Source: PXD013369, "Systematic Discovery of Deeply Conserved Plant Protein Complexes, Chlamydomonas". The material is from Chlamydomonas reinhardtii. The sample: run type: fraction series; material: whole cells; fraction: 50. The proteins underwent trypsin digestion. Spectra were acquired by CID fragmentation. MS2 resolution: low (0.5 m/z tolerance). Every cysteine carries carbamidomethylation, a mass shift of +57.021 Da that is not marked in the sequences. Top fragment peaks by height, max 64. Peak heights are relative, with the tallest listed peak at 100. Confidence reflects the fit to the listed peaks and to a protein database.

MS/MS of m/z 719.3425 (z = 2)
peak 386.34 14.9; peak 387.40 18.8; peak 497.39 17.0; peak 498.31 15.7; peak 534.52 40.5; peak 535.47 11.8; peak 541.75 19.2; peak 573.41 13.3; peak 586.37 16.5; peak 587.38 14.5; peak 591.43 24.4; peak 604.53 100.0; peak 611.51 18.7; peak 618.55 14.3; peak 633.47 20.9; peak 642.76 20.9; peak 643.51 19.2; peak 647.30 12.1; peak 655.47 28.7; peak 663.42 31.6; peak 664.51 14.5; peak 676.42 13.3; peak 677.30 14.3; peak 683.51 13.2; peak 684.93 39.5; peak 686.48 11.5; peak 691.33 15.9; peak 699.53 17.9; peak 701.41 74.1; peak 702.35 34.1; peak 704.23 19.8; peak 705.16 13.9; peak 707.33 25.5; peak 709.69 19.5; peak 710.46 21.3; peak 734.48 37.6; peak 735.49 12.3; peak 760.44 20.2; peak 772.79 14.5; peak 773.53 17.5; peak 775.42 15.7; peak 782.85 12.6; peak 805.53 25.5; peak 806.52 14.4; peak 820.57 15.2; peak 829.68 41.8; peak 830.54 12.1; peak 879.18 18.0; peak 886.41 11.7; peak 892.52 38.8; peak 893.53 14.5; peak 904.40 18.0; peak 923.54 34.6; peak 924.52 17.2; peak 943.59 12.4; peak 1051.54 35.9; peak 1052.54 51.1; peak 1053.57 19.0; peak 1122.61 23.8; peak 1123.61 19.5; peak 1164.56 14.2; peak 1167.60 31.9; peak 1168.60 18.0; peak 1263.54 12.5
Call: GAAADCSAAEFIVR
Confidence in the match: 99%
Share of listed intensity explained: 39%; Bond coverage: 11 of 13; Stretches of unproven order: G1-A2
Peak identities:
386.34  b5
387.40  y3
534.52  y4
535.47  y4 isotope
655.47  y12++
663.42  y5
664.51  y5 isotope
704.23  b8
710.46  precursor-H2O++
734.48  y6
735.49  y6 isotope
775.42  b9
805.53  y7
806.52  y7 isotope
886.41  b10-H2O
892.52  y8
893.53  y8 isotope
904.40  b10
1051.54  b11
1052.54  y9
1053.57  y9 isotope
1164.56  b12
1167.60  y10
1168.60  y10 isotope
1263.54  b13